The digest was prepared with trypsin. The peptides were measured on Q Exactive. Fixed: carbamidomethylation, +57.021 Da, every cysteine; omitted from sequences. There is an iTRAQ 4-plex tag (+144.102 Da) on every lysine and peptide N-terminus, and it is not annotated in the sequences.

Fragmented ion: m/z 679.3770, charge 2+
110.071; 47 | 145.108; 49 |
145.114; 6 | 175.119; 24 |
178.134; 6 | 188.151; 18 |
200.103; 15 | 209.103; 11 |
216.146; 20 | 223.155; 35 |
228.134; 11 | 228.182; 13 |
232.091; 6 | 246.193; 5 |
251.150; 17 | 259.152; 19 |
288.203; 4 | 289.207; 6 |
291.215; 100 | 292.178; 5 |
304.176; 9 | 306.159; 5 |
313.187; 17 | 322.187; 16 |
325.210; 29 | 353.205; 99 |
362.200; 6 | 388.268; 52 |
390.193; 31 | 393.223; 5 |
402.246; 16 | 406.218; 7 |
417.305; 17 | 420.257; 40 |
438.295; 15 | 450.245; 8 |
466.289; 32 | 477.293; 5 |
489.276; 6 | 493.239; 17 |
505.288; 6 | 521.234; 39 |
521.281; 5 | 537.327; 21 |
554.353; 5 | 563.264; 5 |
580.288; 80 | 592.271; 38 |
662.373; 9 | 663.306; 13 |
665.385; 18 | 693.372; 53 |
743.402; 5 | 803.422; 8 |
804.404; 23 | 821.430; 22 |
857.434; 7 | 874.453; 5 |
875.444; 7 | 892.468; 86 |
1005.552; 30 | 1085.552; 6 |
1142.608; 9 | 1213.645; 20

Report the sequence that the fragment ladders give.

From precursor m/z 679.3770 and charge 2+, the neutral mass comes to 1356.739 Da.

Reading from the C-terminal end, the y series starts at water plus a proton (19.018):
y1 291.215: +272.197 = K(+144.10)
y2 420.257: +129.042 = E
y3 580.288: +160.031 = C(+57.02)
y4 693.372: +113.084 = L/I
y5 821.430: +128.058 = Q
y6 892.468: +71.038 = A
y7 1005.552: +113.084 = L/I
y8 1142.608: +137.056 = H
Last y ion to MH+: 215.14 = A with the terminal +144.10

b series, N-terminal residue first, counted from a proton (1.007):
b1 216.146: +215.139 = A with the terminal +144.10
b2 353.205: +137.059 = H
b3 466.289: +113.084 = L/I
b4 537.327: +71.038 = A
b5 665.385: +128.058 = Q

The peptide comes out as AHIAQLCEK, calculated mass 1356.743 Da. These steps cannot tell L from I.

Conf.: 0.99
Assignments:
Imm-H: 110.07
cleaved tag: 145.11
a1: 188.15
AQ internal: 200.10
b1: 216.15
HI-CO internal: 223.16
HI internal: 251.15
y1: 291.22
IAQ internal: 313.19
HIA internal: 322.19
a2: 325.21
b2: 353.21
y2-H2O: 402.25
y2: 420.26
a3: 438.30
HIAQ internal: 450.25
b3: 466.29
b4: 537.33
y3-NH3: 563.26
y3: 580.29
b5: 665.39
y4: 693.37
y5-H2O: 803.42
y5-NH3: 804.40
y5: 821.43
y6-H2O: 874.45
y6-NH3: 875.44
y6: 892.47
y7: 1005.55
y8: 1142.61